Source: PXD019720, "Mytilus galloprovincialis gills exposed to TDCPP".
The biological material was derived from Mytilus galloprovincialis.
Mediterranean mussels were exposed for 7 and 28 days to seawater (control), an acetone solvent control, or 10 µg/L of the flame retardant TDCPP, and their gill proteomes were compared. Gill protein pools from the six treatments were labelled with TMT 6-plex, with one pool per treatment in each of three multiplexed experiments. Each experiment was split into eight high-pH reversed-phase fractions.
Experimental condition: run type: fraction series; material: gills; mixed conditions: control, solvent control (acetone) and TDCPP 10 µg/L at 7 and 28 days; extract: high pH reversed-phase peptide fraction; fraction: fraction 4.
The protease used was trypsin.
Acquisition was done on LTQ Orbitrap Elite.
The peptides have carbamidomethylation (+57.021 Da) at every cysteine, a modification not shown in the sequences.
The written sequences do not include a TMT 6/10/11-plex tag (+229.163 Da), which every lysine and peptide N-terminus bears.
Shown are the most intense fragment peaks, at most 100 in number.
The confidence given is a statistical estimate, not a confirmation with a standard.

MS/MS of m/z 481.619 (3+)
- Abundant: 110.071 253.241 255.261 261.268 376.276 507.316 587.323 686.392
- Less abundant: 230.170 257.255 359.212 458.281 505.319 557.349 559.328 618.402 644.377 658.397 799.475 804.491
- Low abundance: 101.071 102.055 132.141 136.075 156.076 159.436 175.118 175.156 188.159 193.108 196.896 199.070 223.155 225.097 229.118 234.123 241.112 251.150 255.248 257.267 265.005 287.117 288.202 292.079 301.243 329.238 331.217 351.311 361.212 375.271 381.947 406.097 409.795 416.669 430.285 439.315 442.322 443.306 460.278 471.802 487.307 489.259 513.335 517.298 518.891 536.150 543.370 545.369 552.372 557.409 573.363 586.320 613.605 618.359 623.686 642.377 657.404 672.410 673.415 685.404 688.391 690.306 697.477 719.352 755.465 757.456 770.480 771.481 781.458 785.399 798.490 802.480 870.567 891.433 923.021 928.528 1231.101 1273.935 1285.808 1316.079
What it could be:
* EVEVLHMK | 0.99
Elemental formula: C59[13C]8H113N13[15N]2O17S
Monoisotopic mass: 1441.8369 Da
Intensity explained: 56%
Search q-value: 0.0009
Observed mass: 1441.835 Da
Residues the ladder does not order: none
Peak identities: 102.055 [imm(E)], 110.071 [imm(H)], 223.155 [LH-CO internal], 229.118 [VE internal], 230.170 [cleaved tag], 251.150 [LH internal], 331.217 [a1], 359.212 [b1], 376.276 [y1], 430.285 [a2], 458.281 [b2], 507.316 [y2], 559.328 [a3], 587.323 [b3], 644.377 [y3], 658.397 [a4], 686.392 [b4], 757.456 [y4], 771.481 [a5], 781.458 [b5-H2O], 799.475 [b5]